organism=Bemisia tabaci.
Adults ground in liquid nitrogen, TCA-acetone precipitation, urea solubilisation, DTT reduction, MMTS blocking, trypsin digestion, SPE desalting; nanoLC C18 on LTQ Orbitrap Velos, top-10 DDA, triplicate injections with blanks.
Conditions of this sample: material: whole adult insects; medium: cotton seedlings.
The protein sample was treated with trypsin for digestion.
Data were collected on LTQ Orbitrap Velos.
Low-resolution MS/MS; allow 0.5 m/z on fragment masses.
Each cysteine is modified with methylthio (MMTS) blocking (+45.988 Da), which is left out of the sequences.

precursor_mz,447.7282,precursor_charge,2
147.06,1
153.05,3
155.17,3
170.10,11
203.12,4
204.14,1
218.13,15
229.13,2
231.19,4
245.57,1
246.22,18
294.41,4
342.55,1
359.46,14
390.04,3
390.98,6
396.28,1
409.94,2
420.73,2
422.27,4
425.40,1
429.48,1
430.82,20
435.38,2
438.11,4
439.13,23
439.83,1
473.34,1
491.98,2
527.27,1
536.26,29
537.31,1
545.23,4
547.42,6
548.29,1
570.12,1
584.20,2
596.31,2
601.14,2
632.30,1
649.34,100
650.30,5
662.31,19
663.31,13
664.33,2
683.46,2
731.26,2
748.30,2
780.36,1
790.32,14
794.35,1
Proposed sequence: NMLNQFK
Certainty: near certain, 99%
Molecular formula: C39H63N11O11S; Monoisotopic mass: 893.4429 Da; Bond coverage: 5 of 6; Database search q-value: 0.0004; Protein: alanine transaminase (BEMITA_LOCUS6009, A0A9P0A6W7); Residues: 514-520; Protein's organism: Bemisia tabaci; Precursor neutral mass: 893.442 Da
Ion assignments: {"y5+": 649.34, "y4+": 536.26, "p-H2O++": 439.13, "b2+": 246.22, "a2+": 218.13, "b3+": 359.46, "y6++": 390.98, "y5+ isotope": 650.30, "y3+": 422.27, "y2+": 294.41, "y4+ isotope": 537.31}